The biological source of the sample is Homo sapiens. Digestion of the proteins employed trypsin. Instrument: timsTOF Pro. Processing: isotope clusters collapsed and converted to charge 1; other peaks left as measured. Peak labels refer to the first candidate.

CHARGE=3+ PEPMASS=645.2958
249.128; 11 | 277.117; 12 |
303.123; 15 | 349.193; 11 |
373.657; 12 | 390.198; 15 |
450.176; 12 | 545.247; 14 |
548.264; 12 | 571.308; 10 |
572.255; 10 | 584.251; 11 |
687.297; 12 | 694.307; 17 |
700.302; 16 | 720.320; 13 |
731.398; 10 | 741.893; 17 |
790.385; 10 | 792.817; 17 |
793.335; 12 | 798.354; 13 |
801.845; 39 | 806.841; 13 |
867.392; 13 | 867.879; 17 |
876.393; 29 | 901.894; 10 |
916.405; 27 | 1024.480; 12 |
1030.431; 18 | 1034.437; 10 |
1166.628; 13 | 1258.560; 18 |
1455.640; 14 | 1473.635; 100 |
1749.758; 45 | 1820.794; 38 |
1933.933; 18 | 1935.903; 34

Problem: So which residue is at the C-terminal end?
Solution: That is arginine (R).

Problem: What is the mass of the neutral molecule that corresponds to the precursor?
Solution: Using (m/z − 1.00728) × 3, the mass is 1932.866 Da.

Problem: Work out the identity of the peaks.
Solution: 450.176 [y3+] | 916.405 [y7+] | 1030.431 [y8+] | 572.255 [y9++] | 1473.635 [y12+] | 801.845 [y13++] | 1749.758 [y14+] | 1820.794 [y15+] | 548.264 [b5+] | 1455.640 [y12-H2O+] | 793.335 [y13-NH3++] | 901.894 [y15-H2O++] | 277.117 [int FE]

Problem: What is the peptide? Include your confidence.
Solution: LAFESENINSEIHC[+57.0215]DR, probability 99%